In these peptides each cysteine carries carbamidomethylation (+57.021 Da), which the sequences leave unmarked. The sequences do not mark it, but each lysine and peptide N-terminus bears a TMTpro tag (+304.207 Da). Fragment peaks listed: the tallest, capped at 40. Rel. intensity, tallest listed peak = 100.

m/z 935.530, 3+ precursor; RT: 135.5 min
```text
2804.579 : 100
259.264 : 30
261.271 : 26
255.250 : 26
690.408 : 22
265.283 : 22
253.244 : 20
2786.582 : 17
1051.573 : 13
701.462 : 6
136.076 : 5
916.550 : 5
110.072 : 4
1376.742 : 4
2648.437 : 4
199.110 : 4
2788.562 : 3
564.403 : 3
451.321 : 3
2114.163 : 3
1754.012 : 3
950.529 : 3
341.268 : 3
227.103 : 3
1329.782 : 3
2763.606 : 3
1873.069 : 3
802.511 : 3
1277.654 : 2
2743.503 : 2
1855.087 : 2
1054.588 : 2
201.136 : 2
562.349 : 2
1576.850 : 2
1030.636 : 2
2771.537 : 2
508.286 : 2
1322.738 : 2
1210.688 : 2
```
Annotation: {"precursor": 2804.579, "b4": 690.408, "b7": 1051.573, "y3": 701.462, "imm Y": 136.076, "y5": 916.550, "imm H": 110.072, "b10": 1376.742, "y2": 564.403, "y1": 451.321, "y13": 1754.012, "b6": 950.529, "y9": 1329.782, "y4": 802.511, "b9": 1277.654, "b3": 562.349, "b12": 1576.850}
Putative peptide: SGLQPYTPEVVTQALNTHLK
Conf.: 99%
Mods: only the fixed ones
Formula: C114[13C]14H208N28[15N]4O37
Backbone bonds with an ion: 13 of 19
Stretches of unproven order: S1-L3, P5-Y6, P8-E9, Q13-L15

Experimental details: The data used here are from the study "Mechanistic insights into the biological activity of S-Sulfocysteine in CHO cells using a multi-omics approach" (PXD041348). The sample was taken from Cricetulus griseus. Sample conditions: run type: fraction series; strain: CHO-K1 GS; material: cells; extract: tryptic peptides, high pH reversed-phase fraction; fraction: fraction 4. Proteins were cut into peptides with trypsin. The experiment used timsTOF Pro as its mass spectrometer.